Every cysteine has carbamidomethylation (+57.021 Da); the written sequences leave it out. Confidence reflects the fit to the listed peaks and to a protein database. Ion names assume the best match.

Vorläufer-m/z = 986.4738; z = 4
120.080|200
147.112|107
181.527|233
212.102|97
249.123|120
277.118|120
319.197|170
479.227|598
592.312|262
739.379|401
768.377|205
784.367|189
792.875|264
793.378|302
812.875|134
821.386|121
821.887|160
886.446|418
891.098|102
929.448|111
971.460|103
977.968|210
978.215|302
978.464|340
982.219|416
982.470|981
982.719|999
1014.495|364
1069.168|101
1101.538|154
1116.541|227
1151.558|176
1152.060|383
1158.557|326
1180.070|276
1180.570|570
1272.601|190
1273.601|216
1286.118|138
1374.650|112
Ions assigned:
y1 +K	147.112
y3 +TA	319.197
y4 +C	479.227
y5 +I	592.312
y6 +F	739.379
y7 +F	886.446
y9 +SQ	1101.538
y10 +G	1158.557
y11 +N	1272.601
y14++ +PNT	792.875
y15++ +G	821.386
b2 +FE	277.118
b14++	793.378
b21++	1151.558
b22++ +G	1180.070
b25+++ +PNT	891.098
y15-NH3++	812.875
a2	249.123
p-NH3++++	982.219
int(PN)	212.102
imm F	120.080
y15++ 13C	821.887
p-NH3++++ 13C	982.470
p-NH3++++ 13C2	982.719
b21++ 13C	1152.060
b22++ 13C	1180.570
y11 13C	1273.601
Possible peptides:
- FEDENFILKHTGPGILSM(ox)ANAGPNTNGSQFFICTAK - 90%
Modified residues: oxidation on M18
Calculated mass: 3941.8717 Da
Error: -1.4 ppm
Explained intensity: 76%
Backbone bonds with an ion: 13 of 35
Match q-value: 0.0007
Taxon: Homo sapiens
Residues the ladder does not order: F1-E2, D3-G14, I15-A21, P23-T25, S28-Q29, T34-A35

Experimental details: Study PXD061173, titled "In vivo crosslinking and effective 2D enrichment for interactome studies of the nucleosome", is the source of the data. Taxon: Homo sapiens. Sample details: strain: K562; material: whole cells; treatment: in vivo crosslinking with DSBSO; dose: 2 mM DSBSO; extract: DBCO bead affinity enrichment of crosslinked peptides, size exclusion fractionation; fraction: SEC fraction 9. Protease: trypsin. The fragmentation method was HCD, and the measurements were made on Orbitrap Eclipse.